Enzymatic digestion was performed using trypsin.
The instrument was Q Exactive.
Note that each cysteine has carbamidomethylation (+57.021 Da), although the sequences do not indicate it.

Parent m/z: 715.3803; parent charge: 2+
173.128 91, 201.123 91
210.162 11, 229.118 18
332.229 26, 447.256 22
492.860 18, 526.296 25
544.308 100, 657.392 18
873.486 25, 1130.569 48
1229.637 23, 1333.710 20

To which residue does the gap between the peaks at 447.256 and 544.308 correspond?
Here the gap is 97.052, a match for proline (P) with its residue mass of 97.053.

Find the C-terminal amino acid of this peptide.
That is lysine (K).

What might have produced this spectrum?
SLVEESQLPDGKK, probability 0.99

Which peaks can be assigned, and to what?
332.229 [y3], 447.256 [y4], 544.308 [y5], 657.392 [y6], 1130.569 [y10], 1229.637 [y11], 201.123 [b2], 526.296 [y5-H2O], 173.128 [a2], 229.118 [VE internal]

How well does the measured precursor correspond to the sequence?
theoretical_mz=715.3803; error=0.0 ppm.

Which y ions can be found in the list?
y3, y4, y5, y6, y10 and y11.

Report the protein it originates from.
Titin (Ttn, A2ASS6), residues 1805 to 1817.